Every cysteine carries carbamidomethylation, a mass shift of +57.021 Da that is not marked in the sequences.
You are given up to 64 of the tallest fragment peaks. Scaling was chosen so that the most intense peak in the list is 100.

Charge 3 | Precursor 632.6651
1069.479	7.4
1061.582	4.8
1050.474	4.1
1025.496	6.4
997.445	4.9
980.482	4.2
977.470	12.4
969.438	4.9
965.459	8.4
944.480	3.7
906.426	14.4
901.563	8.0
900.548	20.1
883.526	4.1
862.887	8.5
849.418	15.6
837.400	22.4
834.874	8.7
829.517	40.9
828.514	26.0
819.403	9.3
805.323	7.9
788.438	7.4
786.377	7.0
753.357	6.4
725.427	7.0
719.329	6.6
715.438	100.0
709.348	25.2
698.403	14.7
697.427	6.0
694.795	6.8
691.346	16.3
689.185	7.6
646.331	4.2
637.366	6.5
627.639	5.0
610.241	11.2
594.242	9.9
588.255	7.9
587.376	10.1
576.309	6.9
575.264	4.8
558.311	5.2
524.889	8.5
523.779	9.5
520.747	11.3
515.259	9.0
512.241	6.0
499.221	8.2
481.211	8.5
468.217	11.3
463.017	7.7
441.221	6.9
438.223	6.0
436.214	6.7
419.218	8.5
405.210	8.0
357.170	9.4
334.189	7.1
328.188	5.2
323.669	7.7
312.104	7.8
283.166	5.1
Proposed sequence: ELHTLDQCAIQDIVLK [fairly confident]
Chemical formula: C82H138N22O27S
Calculated monoisotopic mass: 1894.9822 Da
Species: Mus musculus
Precursor neutral mass: 1894.973 Da
Residues the ladder does not order: E1-D6, D12-K16
Assigned peaks: 328.188 DIV internal, 499.221 b8^2, 576.309 b5-18, 587.376 y5, 691.346 b6-18, 697.427 y6-18, 698.403 y6-17, 709.348 b6, 715.438 y6, 819.403 b7-18, 828.514 y7, 837.400 b7, 969.438 a8, 997.445 b8, 1050.474 b9-18

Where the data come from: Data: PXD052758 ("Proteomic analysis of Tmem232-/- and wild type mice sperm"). Taxonomy: Mus musculus. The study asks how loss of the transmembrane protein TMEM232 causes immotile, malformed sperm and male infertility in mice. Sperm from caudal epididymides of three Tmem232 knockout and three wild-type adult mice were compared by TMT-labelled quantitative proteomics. Sample details: material: sperm from caudal epididymis; time: 8 weeks old; multiplexed genotypes: Tmem232 knockout and wild type. Digestion enzyme: trypsin. The spectra were recorded on timsTOF Pro. Peaks come from MaxQuant's processed lists, in which most multiply charged fragments are given as 1+.